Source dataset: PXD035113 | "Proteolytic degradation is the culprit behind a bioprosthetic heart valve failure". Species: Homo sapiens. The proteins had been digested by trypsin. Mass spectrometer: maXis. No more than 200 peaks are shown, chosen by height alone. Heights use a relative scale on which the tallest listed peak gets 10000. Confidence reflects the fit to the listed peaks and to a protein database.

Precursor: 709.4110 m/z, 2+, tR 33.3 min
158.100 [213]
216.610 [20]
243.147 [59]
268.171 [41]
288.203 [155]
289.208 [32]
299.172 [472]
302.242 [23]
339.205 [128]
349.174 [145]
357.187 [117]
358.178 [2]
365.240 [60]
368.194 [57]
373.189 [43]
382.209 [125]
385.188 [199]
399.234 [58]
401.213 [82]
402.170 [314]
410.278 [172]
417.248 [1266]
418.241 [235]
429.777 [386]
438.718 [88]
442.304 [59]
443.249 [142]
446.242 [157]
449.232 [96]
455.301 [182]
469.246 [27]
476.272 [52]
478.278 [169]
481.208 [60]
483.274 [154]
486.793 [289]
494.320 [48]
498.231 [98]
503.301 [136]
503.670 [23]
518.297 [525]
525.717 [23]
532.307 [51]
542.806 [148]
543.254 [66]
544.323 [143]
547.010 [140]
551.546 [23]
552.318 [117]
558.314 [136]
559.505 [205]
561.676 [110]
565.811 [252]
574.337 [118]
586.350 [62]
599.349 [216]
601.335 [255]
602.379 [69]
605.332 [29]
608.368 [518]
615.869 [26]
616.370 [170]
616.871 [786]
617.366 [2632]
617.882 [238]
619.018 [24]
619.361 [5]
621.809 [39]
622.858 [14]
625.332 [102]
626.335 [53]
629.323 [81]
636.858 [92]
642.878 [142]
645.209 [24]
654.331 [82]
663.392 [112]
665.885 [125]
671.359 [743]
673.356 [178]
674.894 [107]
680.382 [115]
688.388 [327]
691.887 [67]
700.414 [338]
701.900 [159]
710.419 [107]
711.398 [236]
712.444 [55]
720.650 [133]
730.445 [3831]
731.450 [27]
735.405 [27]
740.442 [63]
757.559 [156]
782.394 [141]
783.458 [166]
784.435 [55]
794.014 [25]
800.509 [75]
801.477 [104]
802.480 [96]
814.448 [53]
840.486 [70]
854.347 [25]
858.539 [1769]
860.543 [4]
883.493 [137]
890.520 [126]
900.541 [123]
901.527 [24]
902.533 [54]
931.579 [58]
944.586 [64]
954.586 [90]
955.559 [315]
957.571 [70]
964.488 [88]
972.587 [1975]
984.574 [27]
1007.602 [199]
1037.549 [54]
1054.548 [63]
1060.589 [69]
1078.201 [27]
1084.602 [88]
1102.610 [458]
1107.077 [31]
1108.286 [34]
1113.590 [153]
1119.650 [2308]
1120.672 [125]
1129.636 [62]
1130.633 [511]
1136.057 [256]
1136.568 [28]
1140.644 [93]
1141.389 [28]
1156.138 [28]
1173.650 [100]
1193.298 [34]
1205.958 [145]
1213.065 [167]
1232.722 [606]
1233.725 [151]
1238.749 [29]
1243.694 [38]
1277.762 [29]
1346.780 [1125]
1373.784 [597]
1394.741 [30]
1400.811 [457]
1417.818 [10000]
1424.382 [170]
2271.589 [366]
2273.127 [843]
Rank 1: ANLFNKLVTELR
Confidence: 99%
Modifications: none; Chemical formula: C64H108N18O18; Mass error: -1.0 ppm; Matched intensity: 74%; Backbone bonds with an ion: 11 of 11; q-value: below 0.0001; Protein match: Apolipoprotein B-100 (APOB, P04114); Position in protein: 345-356; Organism: Homo sapiens; Residues the ladder does not order: none
Peak annotations:
m/z 243.147: internal NK
m/z 288.203: y2
m/z 289.208: y2 M+1
m/z 299.172: b3
m/z 399.234: y3-H2O
m/z 417.248: y3
m/z 429.777: y7++
m/z 442.304: internal KLVT
m/z 443.249: internal LVTE
m/z 446.242: b4
m/z 455.301: internal NKLV
m/z 478.278: y8-NH3++
m/z 486.793: y8++
m/z 503.301: internal LFNK
m/z 518.297: y4
m/z 543.254: b5-NH3
m/z 565.811: b10++
m/z 599.349: y5-H2O
m/z 608.368: y10-NH3++
m/z 616.871: y10++
m/z 617.366: y5
m/z 671.359: b6-NH3
m/z 688.388: b6
m/z 700.414: precursor-H2O++
m/z 712.444: y6-H2O
m/z 730.445: y6
m/z 731.450: y6 M+1
m/z 783.458: b7-H2O
m/z 784.435: b7-NH3
m/z 801.477: b7
m/z 802.480: b7 M+1
m/z 858.539: y7
m/z 883.493: b8-NH3
m/z 900.541: b8
m/z 954.586: y8-H2O
m/z 955.559: y8-NH3
m/z 972.587: y8
m/z 1102.610: y9-NH3
m/z 1113.590: b10-NH3
m/z 1119.650: y9
m/z 1130.633: b10
m/z 1232.722: y10
m/z 1233.725: y10 M+1
m/z 1243.694: b11
m/z 1346.780: y11
m/z 1417.818: precursor